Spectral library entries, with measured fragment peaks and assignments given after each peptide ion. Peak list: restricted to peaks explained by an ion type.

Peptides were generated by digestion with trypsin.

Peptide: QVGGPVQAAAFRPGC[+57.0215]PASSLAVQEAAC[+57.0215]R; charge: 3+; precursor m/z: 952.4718
{200.137, 16} [a2] {211.109, 8} [b2-NH3] {228.136, 12} [b2] {285.153, 6} [b3] {325.156, 17} [b4-NH3] {342.176, 7} [b4]
{422.205, 16} [b5-NH3] {477.233, 11} [y4] {521.274, 27} [b6-NH3] {538.291, 6} [b6] {649.337, 6} [b7-NH3] {680.349, 6} [y13 2+]
{720.368, 22} [b8-NH3] {734.315, 20} [y6] {740.370, 6} [b15-NH3 2+] {833.398, 20} [y7] {904.445, 33} [y8] {915.434, 9} [y17 2+]
{1017.524, 9} [y9] {1104.549, 8} [y10] {1165.591, 7} [b12-NH3] {1191.596, 19} [y11] {1359.688, 20} [y13] {1479.726, 7} [b15-NH3]
{1673.783, 6} [y16] {1976.945, 8} [y18] {2047.985, 26} [y19] {2119.033, 48} [y20] {2190.072, 73} [y21] {2301.123, 22} [y22-NH3]
{2318.117, 69} [y22] {2417.173, 16} [y23] {2514.244, 35} [y24] {2571.283, 8} [y25] {2628.278, 100} [y26]
Conf.: 99%

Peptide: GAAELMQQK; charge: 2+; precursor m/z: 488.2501
{129.068, 17} [b2] {147.115, 5} [y1] {173.095, 5} [internal-AE-CO] {200.105, 13} [b3] {201.090, 18} [internal-AE] {243.136, 2} [internal-EL]
{258.147, 10} [y2-NH3] {260.109, 4} [internal-MQ] {275.174, 11} [y2] {301.153, 8} [a4] {311.140, 3} [b4-H2O] {314.171, 10} [internal-AEL]
{329.147, 22} [b4] {385.221, 13} [y3-H2O] {386.205, 18} [y3-NH3] {388.165, 3} [internal-MQQ] {403.232, 22} [y3] {414.234, 9} [a5]
{442.231, 20} [b5] {479.250, 10} [prec-H2O 2+] {501.254, 3} [internal-LMQQ] {517.246, 6} [y4-NH3] {534.272, 75} [y4] {555.262, 2} [b6-H2O]
{573.270, 12} [b6] {647.357, 100} [y5] {701.323, 16} [b7] {758.383, 25} [y6-H2O] {776.401, 68} [y6] {829.397, 17} [b8]
{830.414, 2} [y7-NH3] {847.435, 52} [y7]
Conf.: 99%

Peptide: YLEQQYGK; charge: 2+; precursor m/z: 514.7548
{136.074, 20} [imm(Y)] {249.162, 40} [a2] {277.156, 18} [b2] {349.187, 9} [y3-H2O] {367.201, 12} [y3] {495.259, 8} [y4]
{506.243, 5} [prec-NH3 2+] {606.296, 8} [y5-NH3] {623.313, 10} [y5] {734.339, 8} [y6-H2O] {752.363, 100} [y6] {848.405, 3} [y7-NH3]
{865.432, 21} [y7]
Conf.: 99%